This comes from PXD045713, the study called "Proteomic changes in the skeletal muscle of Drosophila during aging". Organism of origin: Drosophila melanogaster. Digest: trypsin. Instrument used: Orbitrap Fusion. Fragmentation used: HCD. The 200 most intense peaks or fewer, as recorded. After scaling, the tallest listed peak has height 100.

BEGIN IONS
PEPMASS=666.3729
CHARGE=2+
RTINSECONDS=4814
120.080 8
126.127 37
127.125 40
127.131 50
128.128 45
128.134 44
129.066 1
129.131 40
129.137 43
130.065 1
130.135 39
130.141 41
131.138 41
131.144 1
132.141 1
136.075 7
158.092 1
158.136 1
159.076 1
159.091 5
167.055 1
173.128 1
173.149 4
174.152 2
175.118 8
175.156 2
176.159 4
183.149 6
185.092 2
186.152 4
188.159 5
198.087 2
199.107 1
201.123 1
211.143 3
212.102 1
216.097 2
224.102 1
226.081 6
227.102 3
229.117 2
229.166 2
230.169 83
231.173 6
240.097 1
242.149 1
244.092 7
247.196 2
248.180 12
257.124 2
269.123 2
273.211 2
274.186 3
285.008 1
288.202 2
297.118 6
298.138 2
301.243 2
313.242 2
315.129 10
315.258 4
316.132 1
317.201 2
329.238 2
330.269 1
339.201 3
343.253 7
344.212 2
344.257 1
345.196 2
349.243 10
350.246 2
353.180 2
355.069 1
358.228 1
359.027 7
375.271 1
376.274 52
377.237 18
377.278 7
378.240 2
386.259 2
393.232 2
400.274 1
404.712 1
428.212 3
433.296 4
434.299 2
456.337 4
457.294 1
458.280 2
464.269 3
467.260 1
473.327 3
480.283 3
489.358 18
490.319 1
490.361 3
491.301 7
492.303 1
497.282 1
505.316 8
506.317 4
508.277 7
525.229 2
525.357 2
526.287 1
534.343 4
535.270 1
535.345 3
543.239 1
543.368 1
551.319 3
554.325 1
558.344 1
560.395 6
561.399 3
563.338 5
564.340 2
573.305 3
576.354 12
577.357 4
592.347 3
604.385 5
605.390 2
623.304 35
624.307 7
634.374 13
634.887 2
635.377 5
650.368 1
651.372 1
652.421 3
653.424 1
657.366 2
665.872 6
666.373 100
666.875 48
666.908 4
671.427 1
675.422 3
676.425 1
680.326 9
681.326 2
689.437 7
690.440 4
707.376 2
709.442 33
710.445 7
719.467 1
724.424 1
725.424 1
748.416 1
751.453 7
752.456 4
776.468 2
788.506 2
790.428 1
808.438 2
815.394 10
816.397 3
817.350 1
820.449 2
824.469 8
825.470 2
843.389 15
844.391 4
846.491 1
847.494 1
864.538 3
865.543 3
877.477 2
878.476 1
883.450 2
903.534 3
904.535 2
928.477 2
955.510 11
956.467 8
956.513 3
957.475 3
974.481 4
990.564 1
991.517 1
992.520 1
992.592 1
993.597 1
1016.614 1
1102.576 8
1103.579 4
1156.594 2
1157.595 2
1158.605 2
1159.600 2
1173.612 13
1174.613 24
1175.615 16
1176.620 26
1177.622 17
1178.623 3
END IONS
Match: (+229.16)-FMDGYLK(+229.16) 0.99
Elemental formula: C57[13C]8H100N10[15N]2O15S
Explained intensity: 65%
Source protein: Growth hormone-regulated TBC protein 1 (Dmel\CG5916, Q9VEY4)
Protein's organism: Drosophila melanogaster
Peak assignments:
  120.08 immonium F
  126.13 reporter
  127.13 reporter
  127.13 reporter
  128.13 reporter
  128.13 reporter
  129.13 reporter
  129.14 reporter
  130.14 reporter
  130.14 reporter
  131.14 reporter
  131.14 reporter
  132.14 reporter M+1
  136.08 immonium Y
  230.17 cleaved tag
  231.17 cleaved tag M+1
  349.24 a1
  350.25 a1 M+1
  376.27 y1
  377.24 b1
  377.28 y1 M+1
  378.24 b1 M+1
  480.28 a2
  489.36 y2
  490.36 y2 M+1
  508.28 b2
  623.30 b3
  624.31 b3 M+1
  652.42 y3
  653.42 y3 M+1
  657.37 precursor-18^2+
  666.37 precursor^2+
  666.88 precursor^2+ M+1
  680.33 b4
  681.33 b4 M+1
  709.44 y4
  710.45 y4 M+1
  815.39 a5
  816.40 a5 M+1
  824.47 y5
  825.47 y5 M+1
  843.39 b5
  844.39 b5 M+1
  928.48 a6
  955.51 y6
  956.47 b6
  956.51 y6 M+1
  957.48 b6 M+1